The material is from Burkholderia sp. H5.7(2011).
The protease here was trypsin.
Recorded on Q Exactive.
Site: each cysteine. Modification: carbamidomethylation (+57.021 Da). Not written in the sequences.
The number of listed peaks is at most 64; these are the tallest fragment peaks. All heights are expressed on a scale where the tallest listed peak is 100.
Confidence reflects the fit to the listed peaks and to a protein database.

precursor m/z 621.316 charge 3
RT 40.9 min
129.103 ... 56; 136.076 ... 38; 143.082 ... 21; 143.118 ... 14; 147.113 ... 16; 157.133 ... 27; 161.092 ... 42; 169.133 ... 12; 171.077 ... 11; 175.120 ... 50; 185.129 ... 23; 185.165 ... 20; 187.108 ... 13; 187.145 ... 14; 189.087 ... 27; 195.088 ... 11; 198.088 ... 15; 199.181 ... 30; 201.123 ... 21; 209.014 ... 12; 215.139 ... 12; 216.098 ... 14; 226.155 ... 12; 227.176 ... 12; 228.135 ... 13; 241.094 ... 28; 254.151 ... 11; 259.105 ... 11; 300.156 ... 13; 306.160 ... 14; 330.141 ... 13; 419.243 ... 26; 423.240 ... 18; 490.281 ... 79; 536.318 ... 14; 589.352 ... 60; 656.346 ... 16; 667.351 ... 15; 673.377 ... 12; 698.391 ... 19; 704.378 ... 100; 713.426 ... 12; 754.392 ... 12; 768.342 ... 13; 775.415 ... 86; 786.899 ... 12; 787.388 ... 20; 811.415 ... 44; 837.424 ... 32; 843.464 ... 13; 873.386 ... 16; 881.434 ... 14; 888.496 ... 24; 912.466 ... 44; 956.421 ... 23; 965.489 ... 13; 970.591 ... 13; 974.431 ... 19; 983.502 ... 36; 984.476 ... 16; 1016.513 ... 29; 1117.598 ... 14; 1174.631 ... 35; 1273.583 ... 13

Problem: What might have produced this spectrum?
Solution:
1. TSTGFGHGGATLADVALMR	confident, 99%

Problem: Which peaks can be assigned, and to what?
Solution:
157.133 → internal-LA-CO
161.092 → a2
171.077 → b2-H2O
175.120 → y1
185.129 → internal-LA
187.145 → internal-TL-CO
189.087 → b2
195.088 → internal-GH
215.139 → internal-TL
300.156 → internal-LAD
306.160 → y2
419.243 → y3
490.281 → y4
589.352 → y5
656.346 → y13++
704.378 → y6
775.415 → y7
786.899 → y16++
837.424 → y17++
873.386 → b10
888.496 → y8
956.421 → b11-H2O
974.431 → b11
1117.598 → y11
1174.631 → y12
1273.583 → b14

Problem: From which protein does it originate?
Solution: Deoxyribose-phosphate aldolase (deoC, A0AAX2RBU9, Burkholderia cepacia), residues 157 to 175 (other genes whose proteins hold it: 2).

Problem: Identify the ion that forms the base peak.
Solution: Ion: y6. m/z: 704.378. Corresponds to the last 6 residues (DVALMR), charge 1+.